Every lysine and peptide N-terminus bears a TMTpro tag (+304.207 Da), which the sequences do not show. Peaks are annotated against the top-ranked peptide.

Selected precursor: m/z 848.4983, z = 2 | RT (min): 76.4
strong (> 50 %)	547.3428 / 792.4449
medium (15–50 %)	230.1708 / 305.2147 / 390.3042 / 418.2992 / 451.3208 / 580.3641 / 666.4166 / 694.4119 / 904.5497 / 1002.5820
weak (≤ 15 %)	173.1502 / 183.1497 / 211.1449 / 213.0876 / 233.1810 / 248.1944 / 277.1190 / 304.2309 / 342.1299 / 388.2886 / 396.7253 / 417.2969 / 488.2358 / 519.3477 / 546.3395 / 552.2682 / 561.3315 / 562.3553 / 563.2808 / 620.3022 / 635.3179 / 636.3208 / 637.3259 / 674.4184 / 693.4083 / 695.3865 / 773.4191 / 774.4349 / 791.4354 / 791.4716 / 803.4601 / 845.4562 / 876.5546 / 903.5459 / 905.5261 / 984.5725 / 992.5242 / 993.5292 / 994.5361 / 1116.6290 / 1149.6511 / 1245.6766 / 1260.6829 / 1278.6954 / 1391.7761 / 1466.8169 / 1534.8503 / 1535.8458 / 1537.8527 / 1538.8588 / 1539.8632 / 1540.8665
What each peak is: {"183.15": "int(PL-CO)", "211.14": "int(PL)", "213.09": "int(PD)", "277.12": "int(EF)", "305.21": "intact tag", "342.13": "int(PDE)", "390.30": "a1", "396.73": "y4 2+", "418.30": "b1", "451.32": "y1", "519.35": "a2", "547.34": "b2", "552.27": "int(PLPDE)", "562.36": "y2-H2O", "580.36": "y2", "666.42": "a3", "694.41": "b3", "695.39": "y3", "774.43": "y4-H2O", "791.47": "b4", "792.44": "y4", "876.55": "a5", "904.55": "b5", "905.53": "y5", "984.57": "y6-H2O", "1002.58": "y6", "1116.63": "b7", "1149.65": "y7", "1245.68": "b8", "1260.68": "y8-H2O", "1278.70": "y8"}
Assignment: IEFPLPDEK (confidence 0.99)
Mods: only the fixed ones
Calculated mass: 1694.9740 Da
Mass error: +4.7 ppm
Share of listed intensity explained: 80%
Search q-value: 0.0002
Protein: 26S proteasome regulatory subunit 4 (Psmc1, P62192)
Protein positions: 351-359
Residues the ladder does not order: none

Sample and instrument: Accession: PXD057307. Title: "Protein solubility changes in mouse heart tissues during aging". The sample was sourced from Mus musculus. Sample conditions: material: heart tissue; fraction: 40. Proteins were subjected to digestion with trypsin. Spectra from Q Exactive HF, fragmentation method HCD.